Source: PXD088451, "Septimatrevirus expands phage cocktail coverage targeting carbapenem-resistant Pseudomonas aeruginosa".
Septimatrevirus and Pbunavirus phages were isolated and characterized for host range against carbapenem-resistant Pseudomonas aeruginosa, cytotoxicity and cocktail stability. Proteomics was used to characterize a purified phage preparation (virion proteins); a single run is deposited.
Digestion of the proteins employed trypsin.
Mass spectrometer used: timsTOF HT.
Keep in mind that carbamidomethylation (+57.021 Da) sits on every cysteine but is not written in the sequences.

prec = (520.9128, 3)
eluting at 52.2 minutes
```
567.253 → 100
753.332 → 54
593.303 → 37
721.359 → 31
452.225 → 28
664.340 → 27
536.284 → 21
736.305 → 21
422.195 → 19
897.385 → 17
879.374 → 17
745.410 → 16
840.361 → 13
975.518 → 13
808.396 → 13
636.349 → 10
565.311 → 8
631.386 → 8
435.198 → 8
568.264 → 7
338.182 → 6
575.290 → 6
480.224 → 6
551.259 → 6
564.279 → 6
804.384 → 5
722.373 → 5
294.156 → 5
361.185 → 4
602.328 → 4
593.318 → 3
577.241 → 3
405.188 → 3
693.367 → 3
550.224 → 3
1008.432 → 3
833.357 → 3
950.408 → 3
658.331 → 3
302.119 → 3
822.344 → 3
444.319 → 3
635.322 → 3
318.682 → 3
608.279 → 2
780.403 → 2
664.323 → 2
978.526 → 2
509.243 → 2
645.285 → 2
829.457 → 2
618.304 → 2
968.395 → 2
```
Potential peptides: {"GHVELGAGSWDNYR": "high, 99%"}
Modified residues: none
Elemental formula: C68H97N21O22
Error: +3.1 ppm
Bond coverage: 9 of 13
Stretches of unproven order: G1-V3, E4-L5, Y13-R14
Marked peaks: y2 = 338.182; y3 = 452.225; y4 = 567.253; y5 = 753.332; y6 = 840.361; y7 = 897.385; b3 = 294.156; b5 = 536.284; b6 = 593.303; b7 = 664.340; b8 = 721.359; b8^2+ = 361.185; b9 = 808.396; y3-NH3 = 435.198; y4-NH3 = 550.224; y5-NH3 = 736.305; y7-H2O = 879.374; y8-H2O = 950.408; b4-H2O = 405.188; b6-H2O = 575.290; a6 = 565.311; a7 = 636.349; a8 = 693.367; a9 = 780.403